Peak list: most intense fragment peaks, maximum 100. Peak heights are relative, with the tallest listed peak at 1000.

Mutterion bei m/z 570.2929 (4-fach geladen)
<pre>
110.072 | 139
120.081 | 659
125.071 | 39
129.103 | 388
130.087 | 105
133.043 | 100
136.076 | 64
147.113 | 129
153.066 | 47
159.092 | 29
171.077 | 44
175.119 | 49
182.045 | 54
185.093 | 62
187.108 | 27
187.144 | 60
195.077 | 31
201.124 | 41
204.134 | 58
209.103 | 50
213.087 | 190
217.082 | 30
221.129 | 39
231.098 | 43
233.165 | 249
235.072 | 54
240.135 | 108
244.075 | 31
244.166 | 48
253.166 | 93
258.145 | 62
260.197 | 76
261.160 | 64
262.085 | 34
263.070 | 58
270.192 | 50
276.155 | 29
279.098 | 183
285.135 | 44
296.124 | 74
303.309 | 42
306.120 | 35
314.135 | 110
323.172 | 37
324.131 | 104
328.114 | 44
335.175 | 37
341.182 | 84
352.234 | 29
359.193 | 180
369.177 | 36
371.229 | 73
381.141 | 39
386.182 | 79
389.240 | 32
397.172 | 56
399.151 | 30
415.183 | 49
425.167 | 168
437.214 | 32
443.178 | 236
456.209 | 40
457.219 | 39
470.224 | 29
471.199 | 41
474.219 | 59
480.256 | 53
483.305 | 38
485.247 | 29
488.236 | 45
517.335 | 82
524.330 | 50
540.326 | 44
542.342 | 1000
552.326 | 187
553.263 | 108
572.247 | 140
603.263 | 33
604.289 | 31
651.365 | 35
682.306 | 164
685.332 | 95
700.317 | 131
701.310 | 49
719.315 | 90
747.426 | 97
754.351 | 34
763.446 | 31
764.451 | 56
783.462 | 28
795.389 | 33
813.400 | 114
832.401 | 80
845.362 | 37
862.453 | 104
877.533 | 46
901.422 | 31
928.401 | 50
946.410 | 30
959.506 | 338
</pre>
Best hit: LFTFHADIC[+57.0215]TLPDTEKQ[+0.9840]IK
Match confidence: secure, 98%
Mods: carbamidomethylation on C9 and deamidation on Q17
Molecular formula: C103H160N24O32S
Share of listed intensity explained: 45%
Source protein: Albumin (ALB, P02769)
Position in protein: 529-547
Measured neutral mass: 2277.142 Da
Fragment ions: 110.072 [Imm-H], 120.081 [Imm-F], 129.103 [y1-H2O], 130.087 [y1-NH3], 133.043 [Imm-C(cam)], 147.113 [y1], 233.165 [a2], 260.197 [y2], 261.160 [b2], 296.124 [internal PDT-H2O], 314.135 [internal PDT], 324.131 [internal HAD], 359.193 [b6^2+], 371.229 [y3-H2O], 386.182 [internal TFH], 389.240 [y3], 437.214 [internal HADI], 443.178 [internal PDTE], 457.219 [internal TFHA], 471.199 [internal FHAD], 474.219 [internal DTEK], 480.256 [y8^2+], 488.236 [internal TEKQ[+0.9840]], 517.335 [y4], 553.263 [b9^2+], 700.317 [internal PDTEKQ[+0.9840]], 747.426 [y6], 832.401 [b7], 862.453 [y7], 959.506 [y8]

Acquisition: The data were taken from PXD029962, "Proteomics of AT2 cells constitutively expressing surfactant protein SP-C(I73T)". The sample derives from Mus musculus. Sample conditions: strain: C57BL/6J; material: isolated lung alveolar type 2 cells; genotype: wild type (WT/CreERT). The proteins underwent trypsin digestion. The fragmentation method was HCD, and the measurements were made on Q Exactive HF.